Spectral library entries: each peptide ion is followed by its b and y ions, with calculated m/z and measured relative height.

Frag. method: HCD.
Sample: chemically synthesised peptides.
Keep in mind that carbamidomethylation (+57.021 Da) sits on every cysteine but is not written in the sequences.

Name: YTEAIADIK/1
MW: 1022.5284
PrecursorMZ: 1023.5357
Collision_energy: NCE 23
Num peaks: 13
260.197 85 y2
265.118 24 b2
375.224 153 y3
394.161 26 b3
446.261 277 y4
465.198 191 b4
559.345 129 y5
578.282 256 b5
630.382 152 y6
649.319 135 b6
759.425 77 y7
764.346 999 b7
877.430 425 b8

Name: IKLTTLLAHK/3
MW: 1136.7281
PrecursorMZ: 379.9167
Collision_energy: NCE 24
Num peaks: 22
147.113 102 y1
178.108 20 y3(2+)
234.650 194 y4(2+)
242.186 115 b2
279.186 38 b5(2+)
284.172 287 y2
291.192 108 y5(2+)
335.729 16 b6(2+)
341.716 46 y6(2+)
355.209 601 y3
355.270 35 b3
392.240 68 y7(2+)
448.782 379 y8(2+)
456.318 39 b4
468.293 999 y4
512.829 539 y9(2+)
557.366 318 b5
581.377 287 y5
670.450 276 b6
682.425 240 y6
783.472 210 y7
896.556 70 y8

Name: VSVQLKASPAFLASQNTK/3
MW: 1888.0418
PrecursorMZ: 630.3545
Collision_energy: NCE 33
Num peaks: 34
147.113 36 y1
187.108 141 b2
248.160 69 y2
286.176 6 b3
289.151 7 y5(2+)
362.203 145 y3
381.211 9 y7(2+)
414.235 55 b4
455.771 10 b9(2+)
490.262 80 y4
490.264 80 y9(2+)
491.290 36 b10(2+)
527.319 58 b5
538.790 19 y10(2+)
564.824 21 b11(2+)
577.294 552 y5
648.331 999 y6
655.414 23 b6
681.872 27 y13(2+)
726.451 47 b7
738.414 29 y14(2+)
761.415 366 y7
802.444 24 y15(2+)
813.483 127 b8
851.978 23 y16(2+)
895.494 29 y17(2+)
908.484 185 y8
979.521 53 y9
981.573 273 b10
1076.573 81 y10
1128.641 147 b11
1163.605 50 y11
1234.643 62 y12
1362.738 21 y13

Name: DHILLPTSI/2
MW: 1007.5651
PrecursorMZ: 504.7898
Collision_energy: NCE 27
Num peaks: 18
110.071 3 imm. H
132.102 248 y1
219.134 522 y2
240.134 9 b4(2+)
253.093 200 b2
296.676 5 b5(2+)
320.182 26 y3
345.203 33 b6(2+)
366.177 330 b3
395.727 16 b7(2+)
417.234 208 y4
439.243 3 b8(2+)
479.261 611 b4
530.318 18 y5
592.345 999 b5
689.398 34 b6
790.446 89 b7
877.478 70 b8

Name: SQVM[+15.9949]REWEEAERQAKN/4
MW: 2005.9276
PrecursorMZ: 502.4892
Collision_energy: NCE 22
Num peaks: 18
133.061 120 y1
216.098 201 b2
309.655 9 b5(2+)
315.166 24 b3
374.176 11 b6(2+)
408.720 9 y7(2+)
467.216 17 b7(2+)
473.241 52 y8(2+)
515.918 46 y12(3+)
531.737 13 b8(2+)
537.762 57 y9(2+)
559.255 20 b13(3+)
564.930 181 y13(3+)
597.953 999 y14(3+)
625.632 9 b15(3+)
630.802 36 y10(2+)
640.639 35 y15(3+)
747.345 10 b6

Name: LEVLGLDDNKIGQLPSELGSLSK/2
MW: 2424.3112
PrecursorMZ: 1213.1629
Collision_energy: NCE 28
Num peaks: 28
234.145 96 y2
243.134 264 b2
342.202 361 b3
347.229 68 y3
434.261 75 y4
455.286 89 b4
491.282 287 y5
512.308 103 b5
604.366 191 y6
625.392 130 b6
733.409 54 y7
740.419 99 b7
820.441 84 y8
855.446 198 b8
917.494 999 y9
986.023 263 y19(2+)
1030.578 281 y10
1042.565 287 y20(2+)
1092.099 264 y21(2+)
1097.584 105 b10
1210.668 276 b11
1215.658 485 y12
1267.689 64 b12
1328.742 237 y13
1395.748 122 b13
1456.837 82 y14
1508.832 290 b14
1570.880 118 y15